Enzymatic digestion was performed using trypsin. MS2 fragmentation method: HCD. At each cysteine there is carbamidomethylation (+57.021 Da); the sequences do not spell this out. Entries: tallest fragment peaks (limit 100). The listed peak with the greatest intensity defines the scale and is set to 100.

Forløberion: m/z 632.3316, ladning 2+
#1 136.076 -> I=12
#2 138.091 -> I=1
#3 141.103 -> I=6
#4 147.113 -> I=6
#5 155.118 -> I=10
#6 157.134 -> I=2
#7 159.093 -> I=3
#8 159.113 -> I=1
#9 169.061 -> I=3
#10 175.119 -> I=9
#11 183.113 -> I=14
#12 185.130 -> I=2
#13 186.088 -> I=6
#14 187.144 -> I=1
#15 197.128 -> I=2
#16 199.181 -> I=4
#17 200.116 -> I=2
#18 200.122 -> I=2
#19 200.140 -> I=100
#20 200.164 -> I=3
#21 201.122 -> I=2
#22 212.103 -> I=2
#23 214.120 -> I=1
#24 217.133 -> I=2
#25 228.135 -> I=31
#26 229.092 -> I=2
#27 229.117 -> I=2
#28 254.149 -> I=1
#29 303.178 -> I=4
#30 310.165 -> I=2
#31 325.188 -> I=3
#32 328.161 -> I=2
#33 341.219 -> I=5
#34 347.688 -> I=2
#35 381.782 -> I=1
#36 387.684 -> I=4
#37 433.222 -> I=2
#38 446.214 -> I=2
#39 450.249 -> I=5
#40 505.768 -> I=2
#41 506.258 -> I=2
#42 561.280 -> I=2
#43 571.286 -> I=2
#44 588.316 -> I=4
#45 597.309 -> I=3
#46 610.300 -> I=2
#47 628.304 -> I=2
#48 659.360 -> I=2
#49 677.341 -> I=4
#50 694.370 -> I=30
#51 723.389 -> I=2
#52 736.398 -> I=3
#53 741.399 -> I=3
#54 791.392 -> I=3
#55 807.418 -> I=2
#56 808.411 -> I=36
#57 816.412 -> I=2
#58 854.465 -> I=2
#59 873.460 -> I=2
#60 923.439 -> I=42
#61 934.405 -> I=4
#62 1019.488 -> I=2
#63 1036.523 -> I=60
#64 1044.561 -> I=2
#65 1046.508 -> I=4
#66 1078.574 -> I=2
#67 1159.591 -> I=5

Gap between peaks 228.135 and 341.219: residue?
Difference 113.084, in line with leucine or isoleucine (L/I) (residue mass 113.084).

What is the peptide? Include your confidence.
NIIDNPFFQR (0.99)

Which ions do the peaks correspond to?
175.119: y1
200.140: a2
201.122: ID-28 internal
212.103: NP internal
228.135: b2
229.117: ID internal
303.178: y2
341.219: b3
347.688: y5^2
433.222: y3-17
450.249: y3
677.341: y5-17
694.370: y5
791.392: y6-17
808.411: y6
923.439: y7
1019.488: y8-17
1036.523: y8

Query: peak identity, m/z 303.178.
m/z 303.178 corresponds to y2, i.e. the last 2 residues (QR), charge 1+.

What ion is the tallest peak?
The signal at m/z 200.140 corresponds to a2, namely the first 2 residues (NI), charge 1+, minus CO.

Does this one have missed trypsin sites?
Missed cleavages: none.

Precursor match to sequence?
m/z (calc) = 632.3277; error = +6.2 ppm.